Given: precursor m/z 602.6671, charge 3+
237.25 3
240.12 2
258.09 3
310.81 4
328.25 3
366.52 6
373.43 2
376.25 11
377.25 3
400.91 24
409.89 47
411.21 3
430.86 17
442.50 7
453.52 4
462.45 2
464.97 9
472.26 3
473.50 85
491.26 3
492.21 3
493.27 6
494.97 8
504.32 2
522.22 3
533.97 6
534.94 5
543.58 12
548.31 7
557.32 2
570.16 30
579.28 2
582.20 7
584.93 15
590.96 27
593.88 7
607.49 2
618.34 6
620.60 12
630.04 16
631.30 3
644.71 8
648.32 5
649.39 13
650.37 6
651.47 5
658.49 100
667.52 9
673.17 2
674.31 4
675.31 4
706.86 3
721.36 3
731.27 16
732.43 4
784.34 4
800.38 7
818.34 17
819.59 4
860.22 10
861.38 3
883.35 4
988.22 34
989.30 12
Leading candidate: [TMT6plex]-DIC[Carbamidomethyl]IEQPTFPK[TMT6plex] [99%]
Modifications: a TMT 6/10/11-plex tag on the N-terminus, carbamidomethylation on C3 and a TMT 6/10/11-plex tag on K11
Mass error: -0.2 ppm
Share of listed intensity explained: 60%
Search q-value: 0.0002
Source protein: Nipped-B-like protein (NIPBL, Q6KC79)
Residues: 1874-1884
Order not fixed by the main ion series: D1-C3, I4-E5, T8-F9
Assignments:
237.25 3 none
240.12 2 none
258.09 3 none
310.81 4 none
328.25 3 none
366.52 6 none
373.43 2 none
376.25 11 y1+
377.25 3 y1+ iso1
400.91 24 y5-H2O++
409.89 47 y5++
411.21 3 none
430.86 17 b5++
442.50 7 none
453.52 4 none
462.45 2 none
464.97 9 none
472.26 3 none
473.50 85 y6++ or y2+
491.26 3 none
492.21 3 none
493.27 6 none
494.97 8 none
504.32 2 none
522.22 3 none
533.97 6 none
534.94 5 none
543.58 12 b7++
548.31 7 none
557.32 2 none
570.16 30 none
579.28 2 none
582.20 7 none
584.93 15 b8-H2O++
590.96 27 none
593.88 7 none
607.49 2 none
618.34 6 b3+
620.60 12 none
630.04 16 none
631.30 3 none
644.71 8 none
648.32 5 none
649.39 13 none
650.37 6 none
651.47 5 none
658.49 100 b9-H2O++
667.52 9 b9++
673.17 2 none
674.31 4 none
675.31 4 none
706.86 3 none
721.36 3 y4+
731.27 16 b4+ or y10++
732.43 4 none
784.34 4 none
800.38 7 none
818.34 17 y5+
819.59 4 none
860.22 10 b5+
861.38 3 b5+ iso1
883.35 4 none
988.22 34 b6+
989.30 12 b6+ iso1

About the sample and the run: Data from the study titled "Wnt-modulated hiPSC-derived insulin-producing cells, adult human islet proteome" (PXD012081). The specimen is from Homo sapiens. Sample conditions: run type: fraction series; material: hiPSC-derived pancreatic endocrine cells and adult pancreatic islets (mixed in TMT pool); extract: basic pH reversed-phase peptide fraction. Enzyme: trypsin. Peptides were fragmented with CID and the spectra were recorded on Orbitrap Fusion. Expect fragment mass errors of up to 0.5 m/z.